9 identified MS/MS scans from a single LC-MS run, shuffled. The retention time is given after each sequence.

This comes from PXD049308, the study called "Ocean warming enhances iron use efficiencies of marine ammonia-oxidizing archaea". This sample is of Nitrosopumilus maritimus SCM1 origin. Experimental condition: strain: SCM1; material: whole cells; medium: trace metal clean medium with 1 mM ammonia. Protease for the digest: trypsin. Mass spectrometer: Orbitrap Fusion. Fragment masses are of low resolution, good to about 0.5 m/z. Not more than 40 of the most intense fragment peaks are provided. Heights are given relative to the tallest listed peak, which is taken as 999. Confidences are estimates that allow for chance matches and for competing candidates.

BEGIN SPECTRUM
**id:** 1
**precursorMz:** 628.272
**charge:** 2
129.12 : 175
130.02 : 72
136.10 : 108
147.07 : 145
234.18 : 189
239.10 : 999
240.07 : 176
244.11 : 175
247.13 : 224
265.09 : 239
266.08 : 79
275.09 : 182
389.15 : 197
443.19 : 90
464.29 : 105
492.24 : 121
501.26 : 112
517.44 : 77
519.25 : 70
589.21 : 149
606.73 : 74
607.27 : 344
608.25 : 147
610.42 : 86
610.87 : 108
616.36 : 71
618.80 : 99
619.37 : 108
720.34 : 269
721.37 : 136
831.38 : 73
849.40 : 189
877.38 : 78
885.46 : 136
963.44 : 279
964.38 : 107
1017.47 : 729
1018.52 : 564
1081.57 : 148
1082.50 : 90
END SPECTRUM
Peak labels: 129.12 -> y1-H2O, 136.10 -> imm(Y), 147.07 -> y1, 234.18 -> y2, 265.09 -> a2, 275.09 -> b2-H2O, 389.15 -> b3-H2O, 492.24 -> y4, 519.25 -> b4-NH3, 589.21 -> y5-H2O, 607.27 -> y5, 608.25 -> y5 iso1, 619.37 -> precursor-H2O²⁺, 720.34 -> y6, 721.37 -> y6 iso1, 831.38 -> y7-H2O, 849.40 -> y7, 963.44 -> y8, 964.38 -> y8 iso1
Putative peptide: EYNELDEESK (confidence 0.99)
tR = 8.0 min

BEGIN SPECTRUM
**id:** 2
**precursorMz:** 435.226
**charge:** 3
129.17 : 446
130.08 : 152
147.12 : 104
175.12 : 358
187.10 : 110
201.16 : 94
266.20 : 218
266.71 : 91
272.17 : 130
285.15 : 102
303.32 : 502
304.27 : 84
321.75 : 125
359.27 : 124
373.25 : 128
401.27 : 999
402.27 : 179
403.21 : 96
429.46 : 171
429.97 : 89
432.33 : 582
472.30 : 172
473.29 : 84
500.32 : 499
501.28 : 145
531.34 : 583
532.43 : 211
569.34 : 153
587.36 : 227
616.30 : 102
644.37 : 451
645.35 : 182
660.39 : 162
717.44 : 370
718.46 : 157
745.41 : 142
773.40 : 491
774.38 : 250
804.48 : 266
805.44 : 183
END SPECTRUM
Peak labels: 129.17 -> a1, 175.12 -> y1, 201.16 -> b3²⁺, 266.20 -> y4²⁺, 272.17 -> b2, 303.32 -> y2, 321.75 -> y5-H2O²⁺, 359.27 -> y6²⁺, 373.25 -> a3, 401.27 -> b3, 402.27 -> b3 iso1, 429.46 -> precursor-H2O³⁺, 432.33 -> y3, 472.30 -> a4, 500.32 -> b4, 531.34 -> y4, 532.43 -> y4 iso1, 569.34 -> b5-H2O, 587.36 -> b5, 644.37 -> b6, 645.35 -> b6 iso1, 660.39 -> y5, 717.44 -> y6, 718.46 -> y6 iso1, 773.40 -> b7, 774.38 -> b7 iso1, 804.48 -> y7
Putative peptide: RDEVSGEVEKR (confidence 0.99)
tR = 4.8 min

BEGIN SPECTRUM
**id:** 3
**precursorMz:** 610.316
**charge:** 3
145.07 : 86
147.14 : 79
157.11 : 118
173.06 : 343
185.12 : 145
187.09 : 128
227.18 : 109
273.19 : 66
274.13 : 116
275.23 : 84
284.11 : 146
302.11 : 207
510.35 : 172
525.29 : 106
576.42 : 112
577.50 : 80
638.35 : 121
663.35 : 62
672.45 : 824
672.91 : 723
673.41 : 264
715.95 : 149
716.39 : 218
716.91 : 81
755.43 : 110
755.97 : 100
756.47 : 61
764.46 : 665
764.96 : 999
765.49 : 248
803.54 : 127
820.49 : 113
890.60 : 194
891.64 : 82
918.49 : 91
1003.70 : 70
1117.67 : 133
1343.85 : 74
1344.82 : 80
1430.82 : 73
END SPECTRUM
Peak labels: 145.07 -> a2, 147.14 -> y1, 173.06 -> b2, 274.13 -> a3, 275.23 -> y2, 284.11 -> b3-H2O, 302.11 -> b3, 510.35 -> y14³⁺, 576.42 -> y5, 663.35 -> y12-H2O²⁺, 672.45 -> y12²⁺, 716.39 -> y13²⁺, 755.43 -> y14-H2O²⁺, 764.46 -> y14²⁺, 803.54 -> y7, 890.60 -> y8, 891.64 -> y8 iso1, 1003.70 -> y9, 1117.67 -> y10, 1343.85 -> y12, 1430.82 -> y13
Putative peptide: DGEPSPENLSNISTLKK (confidence 0.99)
tR = 20.9 min

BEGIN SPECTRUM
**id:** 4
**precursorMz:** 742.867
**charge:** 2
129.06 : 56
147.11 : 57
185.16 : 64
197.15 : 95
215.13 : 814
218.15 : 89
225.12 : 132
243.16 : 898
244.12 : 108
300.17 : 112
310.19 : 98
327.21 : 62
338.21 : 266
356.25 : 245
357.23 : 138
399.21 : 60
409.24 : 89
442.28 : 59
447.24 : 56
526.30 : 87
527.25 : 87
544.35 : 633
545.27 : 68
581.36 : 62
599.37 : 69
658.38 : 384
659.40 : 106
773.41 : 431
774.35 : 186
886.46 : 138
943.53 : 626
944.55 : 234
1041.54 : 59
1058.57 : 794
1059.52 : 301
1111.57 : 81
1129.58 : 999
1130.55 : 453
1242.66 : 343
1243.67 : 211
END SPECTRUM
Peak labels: 129.06 -> y1-H2O, 147.11 -> y1, 215.13 -> a2, 218.15 -> y2, 225.12 -> b2-H2O, 243.16 -> b2, 338.21 -> b3-H2O, 356.25 -> b3, 399.21 -> a4, 409.24 -> b4-H2O, 447.24 -> y4, 526.30 -> y5-H2O, 527.25 -> y5-NH3, 544.35 -> y5, 545.27 -> y5 iso1, 581.36 -> b6-H2O, 599.37 -> b6, 658.38 -> y6, 659.40 -> y6 iso1, 773.41 -> y7, 774.35 -> y7 iso1, 886.46 -> y8, 943.53 -> y9, 944.55 -> y9 iso1, 1041.54 -> y10-NH3, 1058.57 -> y10, 1059.52 -> y10 iso1, 1111.57 -> y11-H2O, 1129.58 -> y11, 1130.55 -> y11 iso1, 1242.66 -> y12, 1243.67 -> y12 iso1
Putative peptide: EIIADGIDNPNDAK (confidence 0.99)
tR = 16.5 min

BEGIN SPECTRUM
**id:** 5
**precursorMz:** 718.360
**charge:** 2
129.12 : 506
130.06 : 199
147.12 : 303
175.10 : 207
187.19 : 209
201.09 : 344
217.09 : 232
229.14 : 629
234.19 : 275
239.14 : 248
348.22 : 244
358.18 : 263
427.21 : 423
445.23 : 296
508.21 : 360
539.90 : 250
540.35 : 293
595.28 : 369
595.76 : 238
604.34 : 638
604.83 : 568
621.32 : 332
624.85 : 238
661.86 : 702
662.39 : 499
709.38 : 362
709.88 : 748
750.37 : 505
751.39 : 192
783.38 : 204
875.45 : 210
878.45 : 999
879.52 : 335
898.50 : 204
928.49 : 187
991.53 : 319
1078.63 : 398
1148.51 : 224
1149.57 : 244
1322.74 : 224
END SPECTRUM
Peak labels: 129.12 -> y1-H2O, 147.12 -> y1, 201.09 -> a2, 217.09 -> y2-NH3, 229.14 -> b2, 234.19 -> y2, 348.22 -> y3, 358.18 -> b3, 427.21 -> b4-H2O, 445.23 -> b4, 508.21 -> y4, 539.90 -> y9²⁺, 540.35 -> b5-H2O, 604.34 -> y10²⁺ or y5-NH3, 621.32 -> y5, 661.86 -> y11²⁺, 709.38 -> precursor-H2O²⁺, 750.37 -> y6, 751.39 -> y6 iso1, 878.45 -> y7, 879.52 -> y7 iso1, 928.49 -> b8, 991.53 -> y8, 1078.63 -> y9, 1322.74 -> y11
Putative peptide: IDESIKELC(cam)NSK (confidence 0.99)
tR = 12.3 min

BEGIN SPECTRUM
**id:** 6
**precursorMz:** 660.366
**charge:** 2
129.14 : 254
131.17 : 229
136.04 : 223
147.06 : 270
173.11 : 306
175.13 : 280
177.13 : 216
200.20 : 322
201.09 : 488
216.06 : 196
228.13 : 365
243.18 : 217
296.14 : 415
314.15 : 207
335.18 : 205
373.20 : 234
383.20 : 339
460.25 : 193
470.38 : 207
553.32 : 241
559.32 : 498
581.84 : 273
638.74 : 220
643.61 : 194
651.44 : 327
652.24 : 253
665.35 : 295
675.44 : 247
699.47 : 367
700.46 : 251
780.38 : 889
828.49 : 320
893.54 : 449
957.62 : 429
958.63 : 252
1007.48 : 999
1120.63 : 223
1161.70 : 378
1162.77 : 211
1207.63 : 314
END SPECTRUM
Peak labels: 129.14 -> y1-H2O, 131.17 -> a2, 147.06 -> y1, 216.06 -> b3, 335.18 -> a4, 470.38 -> y8-H2O²⁺, 651.44 -> precursor-H2O²⁺, 699.47 -> y6, 828.49 -> y7, 957.62 -> y8, 958.63 -> y8 iso1, 1161.70 -> y10, 1162.77 -> y10 iso1
Putative peptide: SAGFEEPITIKK (confidence 0.95)
tR = 17.3 min

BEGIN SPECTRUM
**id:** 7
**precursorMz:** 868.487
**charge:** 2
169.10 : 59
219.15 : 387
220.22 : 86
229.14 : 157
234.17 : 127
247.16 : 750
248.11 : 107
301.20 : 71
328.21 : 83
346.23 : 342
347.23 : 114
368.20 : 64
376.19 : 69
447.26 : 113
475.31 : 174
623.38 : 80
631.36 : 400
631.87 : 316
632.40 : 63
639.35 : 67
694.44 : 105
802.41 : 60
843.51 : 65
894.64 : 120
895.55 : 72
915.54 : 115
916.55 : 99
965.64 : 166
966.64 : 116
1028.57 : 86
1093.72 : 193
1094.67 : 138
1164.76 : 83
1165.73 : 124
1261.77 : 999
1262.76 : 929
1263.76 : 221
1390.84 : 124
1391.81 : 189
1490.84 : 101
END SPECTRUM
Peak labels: 219.15 -> a2, 229.14 -> b2-H2O, 234.17 -> y2, 247.16 -> b2, 328.21 -> b3-H2O, 346.23 -> b3, 447.26 -> a4, 475.31 -> b4, 623.38 -> y5, 631.36 -> y13²⁺, 694.44 -> y6, 894.64 -> y8, 895.55 -> y8 iso1, 965.64 -> y9, 966.64 -> y9 iso1, 1093.72 -> y11, 1094.67 -> y11 iso1, 1164.76 -> y12, 1261.77 -> y13, 1262.76 -> y13 iso1, 1390.84 -> y14
Putative peptide: FVVEPAGAASLAYLISK (confidence 0.99)
tR = 46.5 min

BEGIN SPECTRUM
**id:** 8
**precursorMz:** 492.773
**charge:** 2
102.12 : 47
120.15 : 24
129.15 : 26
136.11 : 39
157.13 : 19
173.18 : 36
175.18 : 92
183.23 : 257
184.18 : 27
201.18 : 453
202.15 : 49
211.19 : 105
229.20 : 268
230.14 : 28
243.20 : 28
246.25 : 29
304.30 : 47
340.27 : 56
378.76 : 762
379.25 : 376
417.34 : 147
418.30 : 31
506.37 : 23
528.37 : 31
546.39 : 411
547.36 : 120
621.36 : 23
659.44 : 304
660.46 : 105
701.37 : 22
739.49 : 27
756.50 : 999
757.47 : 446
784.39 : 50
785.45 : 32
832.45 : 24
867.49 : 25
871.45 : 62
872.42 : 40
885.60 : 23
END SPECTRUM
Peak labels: 157.13 -> y1-H2O, 175.18 -> y1, 201.18 -> a2, 211.19 -> b2-H2O, 229.20 -> b2, 304.30 -> y2, 378.76 -> y6²⁺, 417.34 -> y3, 418.30 -> y3 iso1, 528.37 -> y4-H2O, 546.39 -> y4, 547.36 -> y4 iso1, 659.44 -> y5, 660.46 -> y5 iso1, 739.49 -> y6-NH3, 756.50 -> y6, 757.47 -> y6 iso1, 867.49 -> y7-H2O, 885.60 -> y7
Putative peptide: VEPLEIER (confidence 0.99)
tR = 16.8 min

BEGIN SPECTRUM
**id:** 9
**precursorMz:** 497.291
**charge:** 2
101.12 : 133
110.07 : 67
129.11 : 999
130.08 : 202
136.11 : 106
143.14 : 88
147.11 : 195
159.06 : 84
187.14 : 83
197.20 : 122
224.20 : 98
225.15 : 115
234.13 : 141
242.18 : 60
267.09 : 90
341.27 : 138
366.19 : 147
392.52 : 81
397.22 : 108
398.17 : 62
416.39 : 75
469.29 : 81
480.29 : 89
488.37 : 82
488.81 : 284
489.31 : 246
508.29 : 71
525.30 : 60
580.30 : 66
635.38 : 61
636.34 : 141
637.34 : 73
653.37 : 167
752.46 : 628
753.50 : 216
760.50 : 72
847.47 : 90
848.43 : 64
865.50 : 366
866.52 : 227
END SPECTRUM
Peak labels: 101.12 -> a1, 129.11 -> y1-H2O, 136.11 -> imm(Y), 147.11 -> y1, 224.20 -> b2-H2O, 225.15 -> b2-NH3, 234.13 -> y2, 242.18 -> b2, 341.27 -> b3, 397.22 -> y3, 469.29 -> b4, 488.37 -> precursor-H2O²⁺, 508.29 -> y4-NH3, 525.30 -> y4, 580.30 -> b5-NH3, 635.38 -> y5-H2O, 636.34 -> y5-NH3, 637.34 -> y5-NH3 iso1, 653.37 -> y5, 752.46 -> y6, 753.50 -> y6 iso1, 760.50 -> b6, 847.47 -> b7, 865.50 -> y7, 866.52 -> y7 iso1
Putative peptide: KLVQQYSK (confidence 0.99)
tR = 5.1 min